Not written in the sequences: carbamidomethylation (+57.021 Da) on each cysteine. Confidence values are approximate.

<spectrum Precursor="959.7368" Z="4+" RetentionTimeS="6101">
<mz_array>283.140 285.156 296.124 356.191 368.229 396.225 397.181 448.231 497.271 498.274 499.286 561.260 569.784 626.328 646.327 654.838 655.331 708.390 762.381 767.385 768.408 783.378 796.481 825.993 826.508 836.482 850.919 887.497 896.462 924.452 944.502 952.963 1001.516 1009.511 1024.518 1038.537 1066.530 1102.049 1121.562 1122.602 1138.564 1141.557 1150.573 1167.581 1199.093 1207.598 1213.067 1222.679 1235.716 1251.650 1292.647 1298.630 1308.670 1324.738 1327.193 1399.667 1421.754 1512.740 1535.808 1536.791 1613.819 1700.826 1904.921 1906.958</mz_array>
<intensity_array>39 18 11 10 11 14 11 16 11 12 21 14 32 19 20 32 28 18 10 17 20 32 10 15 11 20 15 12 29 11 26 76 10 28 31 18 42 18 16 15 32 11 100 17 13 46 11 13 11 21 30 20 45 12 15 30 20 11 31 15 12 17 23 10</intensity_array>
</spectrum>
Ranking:
* FQEHLQLQNLGINPANIGFSTLTMESDKFICIR isolated at M+1 | strong
PTMs: only the fixed ones; Chemical formula: C170H268N46O51S2; Observed mass: 3834.918 Da (M+1 peak); Order taken from the database: F1-Q6, S26-D27, F29-I30, C31-R33
Fragment ions: 283.140 int NPA, 285.156 int NLG, 356.191 int LQN, 396.225 int INPA, 397.181 int NPAN, 448.231 y3, 569.784 b9^2+, 626.328 b10^2+, 646.327 b11-NH3^2+, 654.838 b11^2+, 708.390 y5, 767.385 y20^3+, 768.408 b13^2+, 783.378 b6, 836.482 y6, 850.919 y14^2+, 896.462 b7, 924.452 y15^2+, 952.963 y16^2+, 1009.511 y17^2+, 1024.518 b8, 1038.537 y8, 1066.530 y18^2+, 1102.049 y19^2+, 1138.564 b9, 1141.557 y20-H2O^2+, 1150.573 y20^2+, 1167.581 y9, 1199.093 y21-NH3^2+, 1207.598 y21^2+, 1251.650 b10, 1292.647 y23^2+, 1298.630 y10, 1308.670 b11, 1399.667 y11, 1421.754 b12, 1512.740 y12, 1535.808 b13, 1613.819 y13, 1700.826 y14, 1904.921 y16

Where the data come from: Taxonomy: Homo sapiens. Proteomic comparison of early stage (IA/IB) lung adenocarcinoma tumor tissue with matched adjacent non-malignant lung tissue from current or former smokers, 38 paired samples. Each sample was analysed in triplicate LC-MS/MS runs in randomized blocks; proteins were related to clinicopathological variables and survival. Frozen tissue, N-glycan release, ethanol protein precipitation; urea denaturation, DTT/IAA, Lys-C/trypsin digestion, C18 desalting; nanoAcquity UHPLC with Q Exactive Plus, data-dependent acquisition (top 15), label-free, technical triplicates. Proteolysis: trypsin. Precursor fragmentation: HCD.